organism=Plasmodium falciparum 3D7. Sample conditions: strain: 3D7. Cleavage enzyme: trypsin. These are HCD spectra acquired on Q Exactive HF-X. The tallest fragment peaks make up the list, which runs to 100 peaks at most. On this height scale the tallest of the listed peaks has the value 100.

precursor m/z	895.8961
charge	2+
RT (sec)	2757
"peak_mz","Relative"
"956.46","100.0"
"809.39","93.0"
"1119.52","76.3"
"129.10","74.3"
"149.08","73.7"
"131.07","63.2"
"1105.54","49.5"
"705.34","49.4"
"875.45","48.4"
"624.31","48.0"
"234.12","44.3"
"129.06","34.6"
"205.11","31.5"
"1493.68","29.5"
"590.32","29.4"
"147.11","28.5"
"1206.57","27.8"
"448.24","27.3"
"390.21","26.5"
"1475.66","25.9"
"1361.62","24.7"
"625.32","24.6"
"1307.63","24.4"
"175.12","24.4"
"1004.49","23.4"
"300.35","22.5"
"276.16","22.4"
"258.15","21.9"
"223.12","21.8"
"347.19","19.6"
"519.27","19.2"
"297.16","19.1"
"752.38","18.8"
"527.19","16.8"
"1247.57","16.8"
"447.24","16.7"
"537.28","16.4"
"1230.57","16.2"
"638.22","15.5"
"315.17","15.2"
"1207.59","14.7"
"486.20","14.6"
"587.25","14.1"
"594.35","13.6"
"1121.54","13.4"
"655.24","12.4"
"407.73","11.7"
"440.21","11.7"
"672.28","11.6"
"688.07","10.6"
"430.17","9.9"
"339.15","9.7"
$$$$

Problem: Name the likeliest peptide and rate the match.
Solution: NSNNNQYFGQSFTNR
Reliability: 0.99
Alternatives: nothing close

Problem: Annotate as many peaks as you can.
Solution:
175.12,y1
390.21,y3
430.17,b4
519.27,y4-H2O
527.19,b5-NH3
537.28,y4
624.31,y5
655.24,b6-NH3
672.28,b6
752.38,y6
809.39,y7
956.46,y8
1119.52,y9
1230.57,y10-NH3
1247.57,y10
1361.62,y11
1475.66,y12

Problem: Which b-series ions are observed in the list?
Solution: b4 and b6.

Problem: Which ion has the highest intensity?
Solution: m/z 956.46 is assigned as y8, that is, the last 8 residues (FGQSFTNR), charge 1+.